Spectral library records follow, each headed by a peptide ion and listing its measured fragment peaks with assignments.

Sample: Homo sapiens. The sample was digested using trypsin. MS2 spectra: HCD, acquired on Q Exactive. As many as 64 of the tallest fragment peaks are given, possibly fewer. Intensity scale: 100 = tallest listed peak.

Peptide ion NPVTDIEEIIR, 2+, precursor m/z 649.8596
101.073 12
102.056 14 immonium E
104.055 11
110.073 16
120.082 54
129.104 37
130.067 12
130.087 14
136.077 93
147.114 24
169.136 19
173.130 9
175.122 27 y1
184.076 11
184.112 15 a2
195.079 9 b2-NH3
197.131 11
199.183 10
201.126 8
202.085 24
212.106 16 b2
215.143 7
229.125 10
230.079 58
241.123 14
249.165 11
251.106 14
279.104 8
286.142 10
293.166 9 b3-H2O
294.150 19 b3-NH3
300.956 10
301.189 10
311.176 23 b3
337.155 8
347.163 8
355.169 19
393.144 48
393.248 7
450.277 23
452.191 10
453.164 10
470.195 59
510.225 11 b5-NH3
530.339 9 y4
563.355 12
588.235 11
592.827 11 y10(2+)
632.831 8
633.272 11
659.380 22 y5
660.374 11
723.388 22
734.374 8
772.461 30 y6
794.425 64
795.444 12
887.482 31 y7
888.472 12
907.526 38
988.546 100 y8
1070.588 21 y9-NH3
1087.609 20 y9
1088.642 9
Match confidence: 99%

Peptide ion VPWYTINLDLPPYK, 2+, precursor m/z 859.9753
120.082 32
129.104 22 y1-H2O
136.077 44 immonium Y
147.115 25 y1
159.094 28 immonium W
169.136 24 a2
173.133 12
175.122 13
183.152 18
197.130 41 b2
201.125 17
226.126 10
229.037 8
241.397 10
256.150 14
268.167 8
272.166 8
274.127 10
284.142 39
294.188 12
300.966 12
358.181 11 internal PPY
376.191 15
383.215 14 b3
407.241 11
447.219 11
504.287 100 y4
505.281 18
518.290 16
536.279 13
564.011 11
617.369 30 y5
643.322 16
649.376 13
656.359 13
716.339 9
732.397 12 y6
738.363 10
780.349 12
802.412 17
810.446 14 y13(2+)
812.443 24
845.430 12
846.432 12
905.975 30
906.480 38
914.519 12
943.501 17
959.543 19 y8
1072.623 15 y9
1105.575 17
1173.666 42 y10
1174.636 15
1336.703 35 y11
1337.740 20
1392.672 20
1393.706 12
1522.766 22 y12
1523.708 17
Match confidence: 99%

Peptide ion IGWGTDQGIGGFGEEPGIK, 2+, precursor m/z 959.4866
136.078 16
147.115 11 y1
159.094 36 immonium W
183.151 20
211.148 15
244.110 11
283.147 14
297.127 10
339.245 12
340.191 26
368.200 14
414.283 61 y4
479.236 12
497.246 15 b5-H2O
543.307 16 y5
554.257 10
628.347 12
664.348 21
688.920 14
729.391 23 y7
796.471 24
797.367 9 b8-H2O
803.889 17
875.418 17
876.430 18 y8
899.514 9
925.521 100
926.510 10
933.484 16 y9
951.005 9
990.503 85 y10
993.529 12
994.599 32
1038.577 27
1039.478 14
1058.580 9
1103.574 13 y11
1144.630 30
1145.600 14
1153.538 17
1154.520 24
1155.649 49
1156.628 25
1160.612 49 y12
1161.573 21
1166.694 15
1245.645 10
1255.683 100
1257.654 14
1266.589 9
1267.609 17
1271.633 16 y13-NH3
1288.640 10 y13
1376.817 45
1377.786 9
1396.658 14
1402.728 16
1403.697 29 y14
1404.677 12
1503.772 29
1504.760 33 y15
1505.735 13
1561.740 19 y16
1606.759 14
Match confidence: 99%